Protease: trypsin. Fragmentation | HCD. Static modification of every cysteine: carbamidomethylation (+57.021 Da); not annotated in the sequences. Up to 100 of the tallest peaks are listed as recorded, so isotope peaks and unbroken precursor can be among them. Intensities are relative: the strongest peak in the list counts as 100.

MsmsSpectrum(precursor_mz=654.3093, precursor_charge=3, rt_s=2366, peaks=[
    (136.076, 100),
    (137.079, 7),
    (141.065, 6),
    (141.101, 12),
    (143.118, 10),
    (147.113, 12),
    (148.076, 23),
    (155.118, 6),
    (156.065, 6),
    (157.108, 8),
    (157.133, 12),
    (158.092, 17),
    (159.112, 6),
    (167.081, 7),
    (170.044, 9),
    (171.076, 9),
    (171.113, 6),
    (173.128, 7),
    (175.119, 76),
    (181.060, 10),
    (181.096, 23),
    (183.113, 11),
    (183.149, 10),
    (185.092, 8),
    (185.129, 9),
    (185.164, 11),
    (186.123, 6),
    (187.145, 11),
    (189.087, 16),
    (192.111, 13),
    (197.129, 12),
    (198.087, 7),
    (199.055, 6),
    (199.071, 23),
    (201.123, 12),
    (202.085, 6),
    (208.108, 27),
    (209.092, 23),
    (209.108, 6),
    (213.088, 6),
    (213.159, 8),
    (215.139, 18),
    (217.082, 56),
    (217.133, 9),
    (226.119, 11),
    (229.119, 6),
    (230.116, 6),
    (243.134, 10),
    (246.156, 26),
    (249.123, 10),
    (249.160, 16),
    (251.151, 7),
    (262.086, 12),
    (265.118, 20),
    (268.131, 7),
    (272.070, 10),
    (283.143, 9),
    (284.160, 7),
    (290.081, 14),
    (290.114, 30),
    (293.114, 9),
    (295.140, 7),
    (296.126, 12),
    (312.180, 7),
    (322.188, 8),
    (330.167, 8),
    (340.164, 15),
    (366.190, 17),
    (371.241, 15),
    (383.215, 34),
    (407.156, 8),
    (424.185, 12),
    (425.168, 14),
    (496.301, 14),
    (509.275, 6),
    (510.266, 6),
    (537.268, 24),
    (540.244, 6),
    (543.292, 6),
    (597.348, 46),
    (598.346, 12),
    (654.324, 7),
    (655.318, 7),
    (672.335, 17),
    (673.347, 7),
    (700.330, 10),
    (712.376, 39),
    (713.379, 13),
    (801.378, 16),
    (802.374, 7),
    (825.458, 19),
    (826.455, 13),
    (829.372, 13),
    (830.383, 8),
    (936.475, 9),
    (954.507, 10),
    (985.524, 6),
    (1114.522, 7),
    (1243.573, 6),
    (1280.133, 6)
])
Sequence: QPSELYECQ(+0.98)LDTIHAR - near certain, 99%
PTMs: deamidation on Q9
Formula: C83H129N23O30S
Intensity explained: 64%
Observed mass: 1959.906 Da
Residues whose order the peaks leave open: Q1-P2, S3-Y6
Peaks accounted for: 136.076: immonium Y; 175.119: y1; 217.082: internal SE; 597.348: y5; 712.376: y6; 383.215: y3; 208.108: b2-H2O; 246.156: y2; 537.268: b5-H2O; 209.092: b2-NH3; 199.071: internal SE-H2O; 265.118: internal YE-CO; 825.458: y7; 215.139: internal TI; 158.092: y1-NH3; 366.190: y3-NH3; 189.087: internal SE-CO; 496.301: y4; 425.168: b4-NH3; 290.081: internal EC; 713.379: y6 M+1; 829.372: b7-H2O; 192.111: y3++; 826.455: y7 M+1; 296.126: b3-NH3; 424.185: b4-H2O; 197.129: internal TI-H2O; 598.346: y5 M+1; 201.123: internal LD-CO; 262.086: internal EC-CO; 187.145: internal TI-CO; 226.119: b2; 700.330: b6-H2O; 954.507: y8; 272.070: internal EC-H2O; 243.134: internal EL; 293.114: internal YE; 322.188: internal IHA; 185.092: internal PS; 330.167: internal SEL; 157.108: y1-H2O; 167.081: internal PS-H2O; 1114.522: y9; 295.140: b3-H2O; 137.079: immonium Y M+1; 251.151: internal IH; 229.119: internal LD; 1243.573: y10